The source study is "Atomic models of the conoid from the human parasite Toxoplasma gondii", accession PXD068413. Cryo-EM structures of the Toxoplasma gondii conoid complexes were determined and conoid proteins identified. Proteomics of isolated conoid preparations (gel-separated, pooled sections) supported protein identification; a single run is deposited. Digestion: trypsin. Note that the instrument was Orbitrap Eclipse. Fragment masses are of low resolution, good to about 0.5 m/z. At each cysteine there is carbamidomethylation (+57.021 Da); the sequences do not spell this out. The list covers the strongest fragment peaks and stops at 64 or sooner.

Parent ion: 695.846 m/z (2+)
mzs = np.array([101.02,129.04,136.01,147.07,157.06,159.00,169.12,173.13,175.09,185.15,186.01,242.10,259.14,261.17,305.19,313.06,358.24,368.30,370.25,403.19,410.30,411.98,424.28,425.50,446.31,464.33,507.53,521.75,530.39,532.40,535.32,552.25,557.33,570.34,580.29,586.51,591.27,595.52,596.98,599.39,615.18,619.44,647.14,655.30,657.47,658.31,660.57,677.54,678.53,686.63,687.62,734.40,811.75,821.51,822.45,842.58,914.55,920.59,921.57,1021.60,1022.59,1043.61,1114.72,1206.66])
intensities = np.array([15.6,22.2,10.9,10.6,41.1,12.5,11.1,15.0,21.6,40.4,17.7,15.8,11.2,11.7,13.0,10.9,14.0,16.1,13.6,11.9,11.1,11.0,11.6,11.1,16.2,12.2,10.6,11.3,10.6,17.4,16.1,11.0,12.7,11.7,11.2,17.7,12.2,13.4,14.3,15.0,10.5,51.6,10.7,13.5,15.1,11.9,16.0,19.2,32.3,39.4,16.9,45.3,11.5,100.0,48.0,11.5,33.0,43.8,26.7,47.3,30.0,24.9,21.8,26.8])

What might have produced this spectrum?
* ALGQTVSDSEIDR - 0.99

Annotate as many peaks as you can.
175.09,y1
532.40,y4
619.44,y5
734.40,y6
821.51,y7
920.59,y8
1021.60,y9
1206.66,y11
660.57,y12^2
185.15,b2
370.25,b4
570.34,b6
657.47,b7
842.58,b9-NH3
686.63,precursor-H2O^2
822.45,y7 13C
921.57,y8 13C
1022.59,y9 13C

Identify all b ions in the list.
b2, b4, b6 and b7.